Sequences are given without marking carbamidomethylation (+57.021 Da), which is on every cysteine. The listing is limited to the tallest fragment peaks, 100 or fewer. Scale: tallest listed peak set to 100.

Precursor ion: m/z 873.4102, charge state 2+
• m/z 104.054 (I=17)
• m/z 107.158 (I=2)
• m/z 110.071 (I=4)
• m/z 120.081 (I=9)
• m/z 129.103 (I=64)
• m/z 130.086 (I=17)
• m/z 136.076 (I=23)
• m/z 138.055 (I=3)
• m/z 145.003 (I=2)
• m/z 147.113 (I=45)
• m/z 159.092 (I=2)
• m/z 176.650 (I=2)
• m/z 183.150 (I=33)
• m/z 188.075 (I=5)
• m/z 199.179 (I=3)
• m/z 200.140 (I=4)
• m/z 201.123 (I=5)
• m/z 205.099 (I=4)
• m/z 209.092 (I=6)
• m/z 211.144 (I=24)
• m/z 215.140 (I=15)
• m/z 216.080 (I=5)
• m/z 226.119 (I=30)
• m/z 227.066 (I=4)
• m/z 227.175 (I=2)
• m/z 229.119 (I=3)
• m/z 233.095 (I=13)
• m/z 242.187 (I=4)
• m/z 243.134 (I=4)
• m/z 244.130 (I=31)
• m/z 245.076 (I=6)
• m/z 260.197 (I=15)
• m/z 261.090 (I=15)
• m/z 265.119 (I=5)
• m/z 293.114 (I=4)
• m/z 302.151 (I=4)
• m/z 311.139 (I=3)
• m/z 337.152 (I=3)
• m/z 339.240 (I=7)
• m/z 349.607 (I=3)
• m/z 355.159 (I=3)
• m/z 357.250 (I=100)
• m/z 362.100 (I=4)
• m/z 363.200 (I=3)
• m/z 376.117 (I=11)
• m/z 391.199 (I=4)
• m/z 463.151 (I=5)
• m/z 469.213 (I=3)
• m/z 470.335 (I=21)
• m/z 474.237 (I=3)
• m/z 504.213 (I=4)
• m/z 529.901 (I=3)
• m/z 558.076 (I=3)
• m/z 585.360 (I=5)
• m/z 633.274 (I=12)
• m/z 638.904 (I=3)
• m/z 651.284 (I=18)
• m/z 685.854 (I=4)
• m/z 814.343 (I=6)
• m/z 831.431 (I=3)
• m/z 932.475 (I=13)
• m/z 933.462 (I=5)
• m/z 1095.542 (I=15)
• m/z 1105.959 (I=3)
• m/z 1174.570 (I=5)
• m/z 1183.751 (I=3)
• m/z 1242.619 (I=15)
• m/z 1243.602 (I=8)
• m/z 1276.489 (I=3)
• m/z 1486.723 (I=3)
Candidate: MEDKFYTMDDIPLK
ID confidence: 99%
Modifications: none
Theoretical neutral mass: 1744.8052 Da
Error: +0.4 ppm
Share of listed intensity explained: 79%
Cleavages seen: 11 of 13
From protein: Protein Z-dependent protease inhibitor (serpina10b, A0A1S3SPJ9)
Location: 230-243
Species: Salmo salar
Assignments: y1 147.113 | y2 260.197 | y3 357.250 | y4 470.335 | y5 585.360 | y7 831.431 | y8 932.475 | y9 1095.542 | y10 1242.619 | y11^2 685.854 | b2 261.090 | b3 376.117 | b4 504.213 | b5 651.284 | b6 814.343 | b10 1276.489 | y1-H2O 129.103 | y1-NH3 130.086 | y2-H2O 242.187 | y3-H2O 339.240 | b5-H2O 633.274 | a2 233.095 | int. IP-CO 183.150 | int. DI-CO 201.123 | int. IP 211.144 | int. ED-H2O 227.066 | int. DI 229.119 | int. DK 244.130 | int. ED 245.076 | int. YT 265.119 | int. FY 311.139 | int. MDD 362.100 | int. DKF 391.199 | int. TMDD 463.151 | imm(M) 104.054 | imm(F) 120.081 | imm(Y) 136.076

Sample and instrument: The sample material stems from Salmo salar. The proteins were cleaved with trypsin. Instrument: Q Exactive; fragmentation: HCD.